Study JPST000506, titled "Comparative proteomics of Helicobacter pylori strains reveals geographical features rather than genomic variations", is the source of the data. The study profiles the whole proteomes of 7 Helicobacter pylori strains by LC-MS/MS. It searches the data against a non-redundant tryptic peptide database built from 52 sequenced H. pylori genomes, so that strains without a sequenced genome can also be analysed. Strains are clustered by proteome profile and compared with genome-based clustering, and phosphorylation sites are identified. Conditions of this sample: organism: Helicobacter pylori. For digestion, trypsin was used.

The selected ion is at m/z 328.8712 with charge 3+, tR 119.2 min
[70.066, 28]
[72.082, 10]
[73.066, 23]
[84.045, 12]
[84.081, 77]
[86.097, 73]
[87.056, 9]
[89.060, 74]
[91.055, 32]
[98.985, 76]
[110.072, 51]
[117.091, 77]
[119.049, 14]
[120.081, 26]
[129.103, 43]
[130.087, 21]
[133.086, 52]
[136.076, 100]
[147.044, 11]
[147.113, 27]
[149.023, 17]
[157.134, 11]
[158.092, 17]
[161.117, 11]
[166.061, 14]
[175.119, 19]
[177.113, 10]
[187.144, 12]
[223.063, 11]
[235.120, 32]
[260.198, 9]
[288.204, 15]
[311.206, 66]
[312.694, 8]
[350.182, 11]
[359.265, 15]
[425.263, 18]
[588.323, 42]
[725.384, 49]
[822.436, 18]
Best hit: KLHALFQK
Chance of being right: 60%
Competing matches: none in contention
Precursor neutral mass: 983.592 Da
Peak assignments:
[70.066, 28] unassigned
[72.082, 10] unassigned
[73.066, 23] unassigned
[84.045, 12] imm Q-NH3
[84.081, 77] imm K-NH3
[86.097, 73] imm L/I
[87.056, 9] unassigned
[89.060, 74] unassigned
[91.055, 32] unassigned
[98.985, 76] unassigned
[110.072, 51] imm H
[117.091, 77] unassigned
[119.049, 14] unassigned
[120.081, 26] imm F
[129.103, 43] y1-H2O
[130.087, 21] y1-NH3
[133.086, 52] unassigned
[136.076, 100] unassigned
[147.044, 11] unassigned
[147.113, 27] y1
[149.023, 17] unassigned
[157.134, 11] unassigned
[158.092, 17] unassigned
[161.117, 11] unassigned
[166.061, 14] unassigned
[175.119, 19] unassigned
[177.113, 10] unassigned
[187.144, 12] unassigned
[223.063, 11] unassigned
[235.120, 32] unassigned
[260.198, 9] unassigned
[288.204, 15] unassigned
[311.206, 66] unassigned
[312.694, 8] unassigned
[350.182, 11] unassigned
[359.265, 15] unassigned
[425.263, 18] unassigned
[588.323, 42] unassigned
[725.384, 49] unassigned
[822.436, 18] unassigned